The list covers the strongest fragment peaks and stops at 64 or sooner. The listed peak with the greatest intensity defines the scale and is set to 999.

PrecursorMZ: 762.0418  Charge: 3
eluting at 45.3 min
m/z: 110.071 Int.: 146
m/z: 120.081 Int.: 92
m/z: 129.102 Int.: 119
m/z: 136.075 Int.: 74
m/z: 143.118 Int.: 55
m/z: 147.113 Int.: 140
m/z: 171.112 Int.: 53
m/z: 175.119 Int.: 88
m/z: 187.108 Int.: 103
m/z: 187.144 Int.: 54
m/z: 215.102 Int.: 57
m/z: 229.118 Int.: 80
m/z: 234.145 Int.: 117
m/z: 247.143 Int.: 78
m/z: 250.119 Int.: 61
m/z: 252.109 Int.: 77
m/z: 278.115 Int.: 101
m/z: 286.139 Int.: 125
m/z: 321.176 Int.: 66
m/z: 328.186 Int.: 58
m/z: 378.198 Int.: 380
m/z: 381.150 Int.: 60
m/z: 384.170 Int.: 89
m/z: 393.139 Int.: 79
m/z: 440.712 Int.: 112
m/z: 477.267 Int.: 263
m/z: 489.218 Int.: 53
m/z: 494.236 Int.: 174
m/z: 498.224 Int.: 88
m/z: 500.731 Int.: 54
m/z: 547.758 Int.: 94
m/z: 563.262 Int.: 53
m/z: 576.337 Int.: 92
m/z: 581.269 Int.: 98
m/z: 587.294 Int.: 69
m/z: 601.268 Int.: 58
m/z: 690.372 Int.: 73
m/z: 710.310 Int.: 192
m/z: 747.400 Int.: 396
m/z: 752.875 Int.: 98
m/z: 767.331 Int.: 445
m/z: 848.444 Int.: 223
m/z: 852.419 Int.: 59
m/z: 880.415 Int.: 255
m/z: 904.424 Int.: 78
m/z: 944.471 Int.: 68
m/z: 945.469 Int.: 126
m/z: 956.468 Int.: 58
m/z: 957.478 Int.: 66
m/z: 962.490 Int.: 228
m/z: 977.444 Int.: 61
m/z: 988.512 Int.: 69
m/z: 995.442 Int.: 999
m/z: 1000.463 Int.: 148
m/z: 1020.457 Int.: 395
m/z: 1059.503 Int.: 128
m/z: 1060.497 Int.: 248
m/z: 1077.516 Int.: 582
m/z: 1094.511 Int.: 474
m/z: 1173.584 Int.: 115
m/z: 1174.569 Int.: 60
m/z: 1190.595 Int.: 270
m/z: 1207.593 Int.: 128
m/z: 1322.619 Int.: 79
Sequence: HNELSEGIDVLDNTGNVVGSSK
Assignment confidence: 99%
Error: +2.5 ppm | Intensity explained: 81% | Order not fixed by the main ion series: H1-N2
Marked peaks: y1 at 147.113, y2 at 234.145, y3 at 321.176, y4 at 378.198, y5 at 477.267, y6 at 576.337, y7 at 690.372, y8 at 747.400, y9 at 848.444, y10 at 962.490, y11 at 1077.516, y12 at 1190.595, y17(2+) at 852.419, b2 at 252.109, b3 at 381.150, b4 at 494.236, b5 at 581.269, b6 at 710.310, b7 at 767.331, b7(2+) at 384.170, b8 at 880.415, b8(2+) at 440.712, b9 at 995.442, b9(2+) at 498.224, b10 at 1094.511, b10(2+) at 547.758, b11 at 1207.593, b12 at 1322.619, b17(2+) at 904.424, y1-H2O at 129.102, y10-H2O at 944.471, y10-NH3 at 945.469, y11-H2O at 1059.503, y11-NH3 at 1060.497, y12-NH3(2+) at 587.294, b5-H2O at 563.262, b9-H2O(2+) at 489.218, internal GI-CO at 143.118, internal GI at 171.112, internal DV-CO at 187.108, internal DV at 215.102, internal ID at 229.118, internal GID at 286.139, internal IDV at 328.186, imm. H at 110.071

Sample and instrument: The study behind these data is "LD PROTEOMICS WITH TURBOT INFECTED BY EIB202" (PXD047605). Species sampled: Scophthalmus maximus. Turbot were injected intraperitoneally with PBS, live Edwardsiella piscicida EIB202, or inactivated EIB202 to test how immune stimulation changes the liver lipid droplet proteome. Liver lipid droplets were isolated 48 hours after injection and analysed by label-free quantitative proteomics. Recorded for this sample: material: liver lipid droplets; time: 48 hours post-injection; treatment: PBS injection (control). Proteins were cut into peptides with trypsin. Acquired on Q Exactive HF with HCD.